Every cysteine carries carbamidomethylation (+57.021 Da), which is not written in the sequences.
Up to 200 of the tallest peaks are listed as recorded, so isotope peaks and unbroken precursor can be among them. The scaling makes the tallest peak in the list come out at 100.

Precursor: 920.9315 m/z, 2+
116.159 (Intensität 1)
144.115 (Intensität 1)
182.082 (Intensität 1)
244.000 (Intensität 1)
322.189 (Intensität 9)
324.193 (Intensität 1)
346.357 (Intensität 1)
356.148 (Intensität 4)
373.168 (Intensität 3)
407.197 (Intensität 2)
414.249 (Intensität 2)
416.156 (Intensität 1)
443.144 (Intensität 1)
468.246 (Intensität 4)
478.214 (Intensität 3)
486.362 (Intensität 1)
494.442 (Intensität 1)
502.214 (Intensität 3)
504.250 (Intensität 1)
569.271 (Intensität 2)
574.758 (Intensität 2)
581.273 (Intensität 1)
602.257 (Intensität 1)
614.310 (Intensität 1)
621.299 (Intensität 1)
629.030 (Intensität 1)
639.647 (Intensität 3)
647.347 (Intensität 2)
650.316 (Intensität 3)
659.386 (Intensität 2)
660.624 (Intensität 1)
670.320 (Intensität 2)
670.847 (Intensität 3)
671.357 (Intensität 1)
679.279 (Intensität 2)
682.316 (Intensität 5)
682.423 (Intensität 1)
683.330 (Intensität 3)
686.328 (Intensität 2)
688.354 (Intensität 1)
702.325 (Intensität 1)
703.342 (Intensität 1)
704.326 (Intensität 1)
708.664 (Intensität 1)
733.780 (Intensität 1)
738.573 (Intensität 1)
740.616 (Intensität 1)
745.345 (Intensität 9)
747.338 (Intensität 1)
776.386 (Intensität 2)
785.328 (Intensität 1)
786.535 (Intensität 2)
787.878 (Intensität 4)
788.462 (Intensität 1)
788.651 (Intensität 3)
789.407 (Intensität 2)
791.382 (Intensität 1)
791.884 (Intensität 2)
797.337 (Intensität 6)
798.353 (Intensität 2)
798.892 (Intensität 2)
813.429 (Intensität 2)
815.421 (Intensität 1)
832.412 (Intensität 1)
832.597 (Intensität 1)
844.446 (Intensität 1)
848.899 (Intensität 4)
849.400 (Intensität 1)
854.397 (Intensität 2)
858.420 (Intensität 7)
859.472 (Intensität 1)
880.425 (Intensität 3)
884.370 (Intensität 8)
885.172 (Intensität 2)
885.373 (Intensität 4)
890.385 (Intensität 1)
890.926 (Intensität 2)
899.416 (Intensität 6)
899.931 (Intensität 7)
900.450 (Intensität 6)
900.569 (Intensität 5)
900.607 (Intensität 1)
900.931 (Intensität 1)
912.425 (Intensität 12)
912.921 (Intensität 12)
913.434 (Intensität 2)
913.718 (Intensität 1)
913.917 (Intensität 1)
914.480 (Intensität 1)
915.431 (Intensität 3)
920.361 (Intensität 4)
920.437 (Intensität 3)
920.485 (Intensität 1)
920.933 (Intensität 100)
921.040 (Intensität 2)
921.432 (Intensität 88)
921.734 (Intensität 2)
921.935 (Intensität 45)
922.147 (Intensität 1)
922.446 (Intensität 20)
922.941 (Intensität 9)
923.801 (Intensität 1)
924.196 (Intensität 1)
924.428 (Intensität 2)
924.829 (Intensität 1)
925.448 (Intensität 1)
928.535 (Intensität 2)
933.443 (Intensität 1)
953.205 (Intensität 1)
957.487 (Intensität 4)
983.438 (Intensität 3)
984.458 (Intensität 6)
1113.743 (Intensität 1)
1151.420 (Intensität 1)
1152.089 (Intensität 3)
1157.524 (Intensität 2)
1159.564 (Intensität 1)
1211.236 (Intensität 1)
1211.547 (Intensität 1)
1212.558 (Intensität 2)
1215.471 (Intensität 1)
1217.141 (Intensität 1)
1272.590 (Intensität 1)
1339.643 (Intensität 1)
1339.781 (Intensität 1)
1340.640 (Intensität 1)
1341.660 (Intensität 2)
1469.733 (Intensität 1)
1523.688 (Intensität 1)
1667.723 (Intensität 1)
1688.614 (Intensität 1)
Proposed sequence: [Carbamyl]-TDLEKDIVSDTSGDFR
Assignment confidence: 90%
Mods: carbamylation on the N-terminus | Protein: Annexin A2 (ANXA2, A2SW69) | Protein's organism: Ovis aries
Peak annotations: 920.933 = precursor++ | 921.432 = precursor++ iso1 | 921.935 = precursor++ iso2 | 912.425 = precursor-NH3++ | 912.921 = precursor-NH3++ iso1 | 322.189 = y2 | 745.345 = b6 | 884.370 = y8 | 858.420 = b7 | 797.337 = y7 | 682.316 = y6 | 848.899 = y15++ | 885.373 = y8 iso1 | 957.487 = b8 | 983.438 = y9 | 373.168 = b3 | 502.214 = b4 | 670.320 = y12++ | 1212.558 = y11 iso1 | 581.273 = y5 | 1339.643 = y12 | 1211.547 = y11 | 1159.564 = b10 | 1340.640 = y12 iso1 | 849.400 = y15++ iso1 | 791.382 = y14++

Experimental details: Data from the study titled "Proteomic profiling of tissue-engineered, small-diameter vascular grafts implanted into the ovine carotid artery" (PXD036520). This one is from Ovis aries. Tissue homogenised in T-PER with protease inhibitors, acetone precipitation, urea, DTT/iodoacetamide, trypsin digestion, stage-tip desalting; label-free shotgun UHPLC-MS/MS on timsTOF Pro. The digest was prepared with trypsin. The instrument used was timsTOF Pro.